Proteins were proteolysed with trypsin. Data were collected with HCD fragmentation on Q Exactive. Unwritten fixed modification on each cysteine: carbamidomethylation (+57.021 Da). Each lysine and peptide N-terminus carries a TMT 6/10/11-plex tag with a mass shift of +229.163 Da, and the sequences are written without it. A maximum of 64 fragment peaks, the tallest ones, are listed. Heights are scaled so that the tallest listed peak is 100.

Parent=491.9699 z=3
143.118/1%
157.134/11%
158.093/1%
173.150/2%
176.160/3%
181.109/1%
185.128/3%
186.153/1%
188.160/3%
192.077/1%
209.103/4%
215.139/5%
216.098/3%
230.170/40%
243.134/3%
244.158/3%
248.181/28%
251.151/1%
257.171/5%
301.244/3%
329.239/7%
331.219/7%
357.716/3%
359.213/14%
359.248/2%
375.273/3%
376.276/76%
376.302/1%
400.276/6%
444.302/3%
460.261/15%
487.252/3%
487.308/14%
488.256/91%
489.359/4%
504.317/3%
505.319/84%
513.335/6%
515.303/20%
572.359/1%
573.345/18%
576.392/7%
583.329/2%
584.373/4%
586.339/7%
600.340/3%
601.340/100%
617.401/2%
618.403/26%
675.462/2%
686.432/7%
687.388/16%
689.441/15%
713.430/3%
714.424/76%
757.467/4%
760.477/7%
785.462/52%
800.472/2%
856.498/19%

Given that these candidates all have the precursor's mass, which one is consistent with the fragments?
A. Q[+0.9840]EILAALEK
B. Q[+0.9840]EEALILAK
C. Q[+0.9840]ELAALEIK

A

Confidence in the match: confident
Ions assigned: {"601.340": "b3", "488.256": "b2", "505.319": "y2", "376.276": "y1", "714.424": "b4", "785.462": "b5", "230.170": "cleaved tag", "618.403": "y3", "856.498": "b6", "573.345": "a3", "460.261": "a2", "689.441": "y4", "359.213": "b1", "487.308": "y2-H2O", "157.134": "int. LA-CO", "686.432": "a4", "760.477": "y5", "331.219": "a1", "215.139": "int. EI-CO", "757.467": "a5", "185.128": "int. LA", "243.134": "int. EI", "244.158": "y2-H2O^2", "583.329": "b3-H2O", "359.248": "y1-NH3"}